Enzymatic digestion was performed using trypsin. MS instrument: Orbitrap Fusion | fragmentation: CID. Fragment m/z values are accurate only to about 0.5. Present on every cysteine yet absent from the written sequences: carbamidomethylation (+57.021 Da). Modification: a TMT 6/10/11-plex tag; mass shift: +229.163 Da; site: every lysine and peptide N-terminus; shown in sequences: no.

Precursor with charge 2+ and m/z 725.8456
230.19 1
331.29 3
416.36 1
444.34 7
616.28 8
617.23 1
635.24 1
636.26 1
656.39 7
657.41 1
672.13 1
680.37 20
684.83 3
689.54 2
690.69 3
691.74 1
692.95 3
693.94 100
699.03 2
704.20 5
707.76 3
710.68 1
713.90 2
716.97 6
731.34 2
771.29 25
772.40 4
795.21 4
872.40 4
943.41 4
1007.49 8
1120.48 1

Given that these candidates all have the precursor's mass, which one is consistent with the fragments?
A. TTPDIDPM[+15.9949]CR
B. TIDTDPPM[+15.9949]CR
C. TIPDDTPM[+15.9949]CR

(C)
Tally of matched b and y ions: 4 for A, 5 for B and 9 for C.

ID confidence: 99%
Identified fragments: y5 = 680.37 | y6 = 795.21 | y8 = 1007.49 | b1 = 331.29 | b2 = 444.34 | b4 = 656.39 | b5 = 771.29 | b6 = 872.40 | a2 = 416.36 | prec-H2O^2 = 716.97 | b4 M+1 = 657.41 | b5 M+1 = 772.40